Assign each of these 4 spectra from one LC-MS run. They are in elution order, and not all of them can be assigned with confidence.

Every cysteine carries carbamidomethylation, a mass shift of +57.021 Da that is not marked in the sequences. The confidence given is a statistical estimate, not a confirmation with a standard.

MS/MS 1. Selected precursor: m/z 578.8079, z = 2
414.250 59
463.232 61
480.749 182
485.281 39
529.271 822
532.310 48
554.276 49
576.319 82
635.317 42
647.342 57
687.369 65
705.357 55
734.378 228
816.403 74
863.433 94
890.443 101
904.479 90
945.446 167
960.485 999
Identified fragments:
635.317 y5
734.378 y6 +V
863.433 y7 +E
960.485 y8 +P
480.749 y8²⁺
529.271 y9²⁺ +P
Candidate sequences:
1. VPPEVMESIR (0.98)
Calculated mass: 1155.5958 Da
Intensity explained: 71%
Observed mass: 1155.601 Da
Likely also present: HVPEIEQGLSDVAQSK [z=3] - b4 463.232, y5 532.310, b5 576.319, b6 705.357, b8 890.443, y9 904.479

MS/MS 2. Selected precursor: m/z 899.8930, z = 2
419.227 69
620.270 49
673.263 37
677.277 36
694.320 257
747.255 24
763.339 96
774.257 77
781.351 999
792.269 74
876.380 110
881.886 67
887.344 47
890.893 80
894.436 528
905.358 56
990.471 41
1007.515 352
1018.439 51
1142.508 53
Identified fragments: none made
Candidate sequences: unknown
Observed mass: 1797.771 Da

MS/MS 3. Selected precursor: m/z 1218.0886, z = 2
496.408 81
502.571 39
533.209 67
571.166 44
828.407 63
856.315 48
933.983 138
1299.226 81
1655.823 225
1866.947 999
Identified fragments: none made
Candidate sequences: no reliable match
Observed mass: 2434.163 Da

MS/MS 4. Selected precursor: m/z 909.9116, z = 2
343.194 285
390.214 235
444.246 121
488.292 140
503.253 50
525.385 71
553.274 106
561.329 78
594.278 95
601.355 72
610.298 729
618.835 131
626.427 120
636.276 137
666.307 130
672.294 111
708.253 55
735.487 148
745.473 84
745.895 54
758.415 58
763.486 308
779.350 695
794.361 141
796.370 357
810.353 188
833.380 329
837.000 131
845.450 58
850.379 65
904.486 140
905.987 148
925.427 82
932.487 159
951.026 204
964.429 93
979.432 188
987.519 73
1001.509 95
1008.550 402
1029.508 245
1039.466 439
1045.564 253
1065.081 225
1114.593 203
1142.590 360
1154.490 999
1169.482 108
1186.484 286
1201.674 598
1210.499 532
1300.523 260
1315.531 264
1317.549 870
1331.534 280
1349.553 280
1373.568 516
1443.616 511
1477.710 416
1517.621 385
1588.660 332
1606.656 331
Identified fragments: none made
Candidate sequences: none found
Observed mass: 1817.809 Da

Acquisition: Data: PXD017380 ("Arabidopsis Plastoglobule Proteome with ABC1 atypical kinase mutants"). Sample: Arabidopsis thaliana. Sample details: strain: Col-0; time: 2.5 weeks growth; medium: soil, 16 hour photoperiod. The protease here was trypsin. The mass spectrometer was Q Exactive.